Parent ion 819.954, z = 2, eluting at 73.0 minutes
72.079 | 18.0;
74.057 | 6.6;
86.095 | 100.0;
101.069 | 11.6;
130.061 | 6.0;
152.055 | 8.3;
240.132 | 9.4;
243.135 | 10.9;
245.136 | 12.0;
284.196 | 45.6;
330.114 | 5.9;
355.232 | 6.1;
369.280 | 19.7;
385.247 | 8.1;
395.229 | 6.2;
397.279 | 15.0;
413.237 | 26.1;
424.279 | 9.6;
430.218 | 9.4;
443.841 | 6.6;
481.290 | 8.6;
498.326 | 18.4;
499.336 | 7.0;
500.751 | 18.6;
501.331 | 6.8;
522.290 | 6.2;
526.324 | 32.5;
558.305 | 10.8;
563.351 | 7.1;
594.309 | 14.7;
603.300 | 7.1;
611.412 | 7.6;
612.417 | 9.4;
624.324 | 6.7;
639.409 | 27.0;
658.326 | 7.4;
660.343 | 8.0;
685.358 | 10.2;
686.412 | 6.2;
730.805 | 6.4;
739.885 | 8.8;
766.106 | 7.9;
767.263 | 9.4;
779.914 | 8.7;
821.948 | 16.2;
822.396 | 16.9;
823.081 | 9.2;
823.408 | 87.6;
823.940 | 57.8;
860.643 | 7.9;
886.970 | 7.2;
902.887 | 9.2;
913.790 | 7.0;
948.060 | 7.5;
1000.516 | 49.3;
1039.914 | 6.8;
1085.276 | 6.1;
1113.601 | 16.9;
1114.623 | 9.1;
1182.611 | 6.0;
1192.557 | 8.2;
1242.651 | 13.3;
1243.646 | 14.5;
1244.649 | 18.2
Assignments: 86.095 is L/I immonium | 284.196 is b3 | 397.279 is b4 | 413.237 is internal GIIE | 498.326 is a5 | 522.290 is y4 | 526.324 is b5 | 611.412 is a6 | 639.409 is b6 | 685.358 is y5 | 1000.516 is y8 | 1113.601 is y9 | 1242.651 is y10 | 1243.646 is y10 iso1 | 1244.649 is y10 iso2
Rank 1: LGIIEIPAFYLDFK (confidence 90%)
Share of listed intensity explained: 41%; Bond coverage: 6 of 13; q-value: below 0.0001; Protein: Tail-specific protease prc (prc, Q88M55); Protein positions: 377-390; Order not shown by the fragments: L1-I3, P7-F9, L11-K14

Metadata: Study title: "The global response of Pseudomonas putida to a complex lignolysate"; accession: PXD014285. In terms of species, the sample is from Pseudomonas putida KT2440. Cell pellet proteins extracted, quantified by BioRad DC assay, reduced, alkylated, trypsin digested; 20 ug peptides analysed on Agilent 1290 UHPLC coupled to 6550 iFunnel Q-TOF. Sample conditions: strain: KT2440; material: cell pellet; time: 10 hours. Proteins were cut into peptides with trypsin. The spectra were recorded on 6550 iFunnel Q-TOF LC/MS.